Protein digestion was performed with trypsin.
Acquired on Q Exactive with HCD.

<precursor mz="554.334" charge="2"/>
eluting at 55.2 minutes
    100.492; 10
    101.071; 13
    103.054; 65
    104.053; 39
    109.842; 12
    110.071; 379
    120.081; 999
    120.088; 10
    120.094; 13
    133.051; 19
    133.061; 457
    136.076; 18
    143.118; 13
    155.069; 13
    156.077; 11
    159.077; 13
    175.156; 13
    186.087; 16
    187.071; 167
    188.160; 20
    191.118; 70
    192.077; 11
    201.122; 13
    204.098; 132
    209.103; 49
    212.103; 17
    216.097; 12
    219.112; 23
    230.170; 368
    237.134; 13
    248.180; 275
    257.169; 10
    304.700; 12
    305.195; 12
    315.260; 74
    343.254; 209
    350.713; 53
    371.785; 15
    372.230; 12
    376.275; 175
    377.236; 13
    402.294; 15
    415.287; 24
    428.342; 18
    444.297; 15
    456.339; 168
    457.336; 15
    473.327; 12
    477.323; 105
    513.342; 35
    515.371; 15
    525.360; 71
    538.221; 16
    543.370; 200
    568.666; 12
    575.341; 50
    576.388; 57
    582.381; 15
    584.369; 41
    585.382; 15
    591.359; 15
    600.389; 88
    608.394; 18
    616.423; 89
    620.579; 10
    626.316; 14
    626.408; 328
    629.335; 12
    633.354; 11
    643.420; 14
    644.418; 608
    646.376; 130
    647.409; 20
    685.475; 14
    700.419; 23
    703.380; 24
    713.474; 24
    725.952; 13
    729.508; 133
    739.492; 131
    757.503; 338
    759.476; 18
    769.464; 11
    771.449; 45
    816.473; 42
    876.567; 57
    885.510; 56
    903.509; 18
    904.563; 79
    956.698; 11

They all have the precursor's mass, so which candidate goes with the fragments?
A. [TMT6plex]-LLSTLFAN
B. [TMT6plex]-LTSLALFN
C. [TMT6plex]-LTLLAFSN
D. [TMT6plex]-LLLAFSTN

Select A ([TMT6plex]-LLSTLFAN).

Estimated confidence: 0.99
Ions assigned: 133.061 [y1] | 204.098 [y2] | 343.254 [b1] | 456.339 [b2] | 543.370 [b3] | 644.418 [b4] | 757.503 [b5] | 904.563 [b6] | 186.087 [y2-18] | 187.071 [y2-17] | 525.360 [b3-18] | 626.408 [b4-18] | 739.492 [b5-18] | 315.260 [a1] | 428.342 [a2] | 515.371 [a3] | 616.423 [a4] | 729.508 [a5] | 191.118 [int. FA-28] | 201.122 [int. LS] | 219.112 [int. FA] | 120.081 [imm(F)] | 230.170 [tag ion]